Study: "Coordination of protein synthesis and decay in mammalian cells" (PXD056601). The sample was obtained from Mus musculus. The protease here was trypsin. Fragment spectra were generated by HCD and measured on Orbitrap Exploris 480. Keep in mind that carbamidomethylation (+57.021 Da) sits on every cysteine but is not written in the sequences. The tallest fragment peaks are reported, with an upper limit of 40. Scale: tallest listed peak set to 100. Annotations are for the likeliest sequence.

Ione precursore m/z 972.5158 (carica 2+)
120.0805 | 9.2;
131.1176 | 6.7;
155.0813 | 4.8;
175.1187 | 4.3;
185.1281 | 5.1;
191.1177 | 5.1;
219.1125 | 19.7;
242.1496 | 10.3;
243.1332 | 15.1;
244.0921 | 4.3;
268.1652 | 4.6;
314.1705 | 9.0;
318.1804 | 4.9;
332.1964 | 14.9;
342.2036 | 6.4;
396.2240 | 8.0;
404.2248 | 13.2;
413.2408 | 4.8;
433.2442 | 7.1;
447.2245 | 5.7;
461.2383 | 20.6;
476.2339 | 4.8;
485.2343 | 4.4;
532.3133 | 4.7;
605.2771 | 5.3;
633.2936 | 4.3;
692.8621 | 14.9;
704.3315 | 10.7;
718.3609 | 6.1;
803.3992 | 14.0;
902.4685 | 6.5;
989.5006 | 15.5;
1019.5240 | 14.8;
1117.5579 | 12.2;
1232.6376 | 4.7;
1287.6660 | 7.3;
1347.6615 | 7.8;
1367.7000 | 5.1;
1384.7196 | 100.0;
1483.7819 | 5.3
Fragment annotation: 1384.7196 y14; 461.2383 b4; 219.1125 b2; 989.5006 y10; 243.1332 int. LE; 332.1964 b3; 692.8621 y14^2+; 803.3992 y8; 404.2248 y4; 1117.5579 y11; 704.3315 y7; 242.1496 int. LQ; 120.0805 immonium F; 314.1705 int. ALE; 396.2240 int. PGLQ; 1287.6660 y13; 433.2442 a4; 902.4685 y9; 342.2036 int. LEV; 1483.7819 y15; 185.1281 int. AL; 1367.7000 y14-17; 191.1177 a2; 413.2408 int. ALEV; 155.0813 int. PG; 268.1652 int. PGL; 175.1187 y1; 633.2936 y6
Suggested sequence: FALEVPGLQSVVANDASAR (99%)
Modifications: none
Theoretical neutral mass: 1943.0112 Da
Mass error: +3.0 ppm
Explained intensity: 83%
Bond coverage: 13 of 18
Organism: Mus musculus
Precursor neutral mass: 1943.017 Da